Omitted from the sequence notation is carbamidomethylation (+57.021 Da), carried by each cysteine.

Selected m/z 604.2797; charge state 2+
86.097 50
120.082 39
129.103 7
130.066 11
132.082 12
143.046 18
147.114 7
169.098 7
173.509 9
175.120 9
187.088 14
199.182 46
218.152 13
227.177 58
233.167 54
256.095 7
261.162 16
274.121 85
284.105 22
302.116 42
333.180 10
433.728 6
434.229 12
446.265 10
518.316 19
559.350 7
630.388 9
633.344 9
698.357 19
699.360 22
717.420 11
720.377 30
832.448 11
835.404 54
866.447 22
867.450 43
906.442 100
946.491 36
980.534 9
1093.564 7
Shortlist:
#1 DWADSDMVIR (99%)
Calculated mass: 1206.5339 Da
Precursor error: +9.0 ppm
Explained intensity: 43%
Backbone bonds with an ion: 6 of 9
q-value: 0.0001
Species: Saccharomyces cerevisiae
Residues the ladder does not order: D1-W2, M7-I9
Ion assignments: 86.097 = immonium L/I, 175.120 = y1+, 274.121 = a2+, 284.105 = b2-H2O+, 302.116 = b2+, 518.316 = y4+, 633.344 = y5+, 720.377 = y6+, 835.404 = y7+, 906.442 = y8+

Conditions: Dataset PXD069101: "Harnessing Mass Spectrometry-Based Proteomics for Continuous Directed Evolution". Sample organism: Saccharomyces cerevisiae. The sample: method: nano C18 LC, Orbitrap Fusion DDA, label-free. The proteins had been digested by trypsin. Fragmentation type: HCD.